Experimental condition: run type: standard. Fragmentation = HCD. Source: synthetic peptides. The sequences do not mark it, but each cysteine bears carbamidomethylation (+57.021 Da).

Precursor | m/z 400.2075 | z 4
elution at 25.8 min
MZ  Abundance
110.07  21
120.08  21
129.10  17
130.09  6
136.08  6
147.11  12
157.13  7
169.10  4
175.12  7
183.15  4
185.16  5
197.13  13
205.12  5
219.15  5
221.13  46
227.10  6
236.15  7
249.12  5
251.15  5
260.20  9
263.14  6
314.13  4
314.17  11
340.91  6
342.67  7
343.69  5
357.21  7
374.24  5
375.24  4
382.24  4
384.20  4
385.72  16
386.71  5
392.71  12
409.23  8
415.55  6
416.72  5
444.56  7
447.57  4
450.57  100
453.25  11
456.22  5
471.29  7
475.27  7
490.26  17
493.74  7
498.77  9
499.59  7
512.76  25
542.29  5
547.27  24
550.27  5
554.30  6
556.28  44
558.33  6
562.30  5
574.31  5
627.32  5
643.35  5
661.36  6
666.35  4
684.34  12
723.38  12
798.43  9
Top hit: TFPRDSPLGHDTVR
Confidence: confident
Modifications: none; Error: +0.0 ppm; Bond coverage: 7 of 13
Peak assignments:
m/z 110.07: immonium H
m/z 120.08: immonium F
m/z 175.12: y1
m/z 221.13: a2
m/z 249.12: b2
m/z 314.17: y5++
m/z 342.67: y6++
m/z 375.24: y3
m/z 450.57: y12+++
m/z 456.22: internal-PRDS
m/z 490.26: y4
m/z 499.59: y13+++
m/z 627.32: y5
m/z 666.35: y12-H2O++
m/z 684.34: y6